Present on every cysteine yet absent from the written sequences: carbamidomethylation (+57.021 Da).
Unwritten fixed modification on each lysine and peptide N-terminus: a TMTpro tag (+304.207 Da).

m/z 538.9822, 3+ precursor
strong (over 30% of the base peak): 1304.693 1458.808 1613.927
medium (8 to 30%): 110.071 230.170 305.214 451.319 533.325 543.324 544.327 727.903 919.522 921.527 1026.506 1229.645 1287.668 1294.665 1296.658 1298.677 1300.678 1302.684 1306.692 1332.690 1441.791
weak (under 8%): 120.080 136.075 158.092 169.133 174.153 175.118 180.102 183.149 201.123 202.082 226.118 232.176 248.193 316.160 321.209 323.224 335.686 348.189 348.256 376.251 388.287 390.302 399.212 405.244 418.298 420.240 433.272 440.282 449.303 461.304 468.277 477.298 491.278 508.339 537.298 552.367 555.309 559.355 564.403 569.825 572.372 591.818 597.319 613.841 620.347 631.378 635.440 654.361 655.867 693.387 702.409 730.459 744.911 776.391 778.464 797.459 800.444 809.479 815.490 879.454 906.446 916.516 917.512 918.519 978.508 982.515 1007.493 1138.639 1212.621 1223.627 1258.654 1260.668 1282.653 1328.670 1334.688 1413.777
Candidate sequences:
  ATPQIPETK with a sodium ion in place of a proton (+21.982 Da); the site is not settled (prob. 0.40)
Measured neutral mass: 1613.925 Da
Ions assigned: y1 = 451.319 | cleaved tag = 305.214 | b1 = 376.251 | y7 = 1138.639 | b2 = 477.298 | y4 = 800.444 | b4 = 702.409 | y2 = 552.367 | a1 = 348.256 | b5 = 815.490 | y7²⁺ = 569.825 | y8²⁺ = 620.347 | a2 = 449.303

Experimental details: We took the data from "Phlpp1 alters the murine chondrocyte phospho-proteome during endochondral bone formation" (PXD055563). Source species: Mus musculus. Conditions of this sample: material: chondrocytes; extract: total protein (unenriched); fraction: 04. The protease used was trypsin. Mass spectrometer: Orbitrap Fusion Lumos.